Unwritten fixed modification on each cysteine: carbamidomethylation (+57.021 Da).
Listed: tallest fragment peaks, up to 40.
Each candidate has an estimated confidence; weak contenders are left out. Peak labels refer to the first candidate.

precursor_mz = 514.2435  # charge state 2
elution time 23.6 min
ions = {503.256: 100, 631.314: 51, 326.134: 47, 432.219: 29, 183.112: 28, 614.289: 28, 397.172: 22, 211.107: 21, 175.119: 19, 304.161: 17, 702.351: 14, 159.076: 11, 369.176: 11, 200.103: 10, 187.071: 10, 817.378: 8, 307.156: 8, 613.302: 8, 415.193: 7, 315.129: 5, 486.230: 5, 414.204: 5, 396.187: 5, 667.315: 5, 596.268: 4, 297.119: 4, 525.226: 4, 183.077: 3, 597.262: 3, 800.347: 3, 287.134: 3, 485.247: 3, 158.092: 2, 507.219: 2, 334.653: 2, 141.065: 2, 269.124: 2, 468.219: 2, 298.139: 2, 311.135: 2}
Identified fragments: y1 +R at 175.12, y2 +E at 304.16, y3 +Q at 432.22, y4 +A at 503.26, y5 +Q at 631.31, y6 +A at 702.35, y7 +D at 817.38, b2 +(-17.03)-QV at 211.11, b3 +D at 326.13, b4 +A at 397.17, b5 +Q at 525.23, b6 +A at 596.27, y1-NH3 at 158.09, y2-NH3 at 287.13, y3-NH3 at 415.19, y4-H2O at 485.25, y4-NH3 at 486.23, y5-H2O at 613.30, y5-NH3 at 614.29, y5-H2O++ at 307.16, y7-NH3 at 800.35, b5-H2O at 507.22, a2 at 183.11, a3 at 298.14, a4 at 369.18, DA-CO internal at 159.08, DA internal at 187.07, AQ internal at 200.10, DAQ internal at 315.13
Potential peptides: {"(-17.03)-QVDAQAQER": "99%"}
Bond coverage: 7 of 8
Taxon: Homo sapiens
Measured neutral mass: 1026.472 Da
Residues whose order the peaks leave open: Q1-V2

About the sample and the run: The material is from Homo sapiens. The digesting enzyme was trypsin. The technique used to fragment the peptides was HCD.